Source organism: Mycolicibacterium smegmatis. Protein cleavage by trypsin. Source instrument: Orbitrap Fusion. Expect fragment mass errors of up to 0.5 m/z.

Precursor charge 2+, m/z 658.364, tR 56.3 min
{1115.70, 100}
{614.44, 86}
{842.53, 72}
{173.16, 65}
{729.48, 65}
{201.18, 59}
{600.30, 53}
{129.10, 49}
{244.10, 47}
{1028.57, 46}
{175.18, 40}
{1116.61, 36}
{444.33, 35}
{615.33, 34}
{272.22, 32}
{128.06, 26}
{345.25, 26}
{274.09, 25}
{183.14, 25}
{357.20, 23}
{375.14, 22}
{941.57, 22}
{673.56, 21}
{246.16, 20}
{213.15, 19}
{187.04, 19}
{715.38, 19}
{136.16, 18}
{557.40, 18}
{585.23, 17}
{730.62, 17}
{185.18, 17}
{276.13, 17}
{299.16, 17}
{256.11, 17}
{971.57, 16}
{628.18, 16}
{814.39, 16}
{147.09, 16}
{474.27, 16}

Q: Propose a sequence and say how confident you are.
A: VTSGELDGIVVAR
Chance of being right: 99%

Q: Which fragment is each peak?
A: 1115.70 -> y11, 614.44 -> y6, 842.53 -> y8, 173.16 -> a2, 729.48 -> y7, 201.18 -> b2, 1028.57 -> y10, 175.18 -> y1, 1116.61 -> y11 M+1, 444.33 -> y4, 615.33 -> y6 M+1, 345.25 -> b4 or y3, 183.14 -> b2-H2O, 246.16 -> y2, 557.40 -> y5, 730.62 -> y7 M+1, 971.57 -> y9 or b10, 474.27 -> b5

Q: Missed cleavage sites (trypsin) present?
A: None.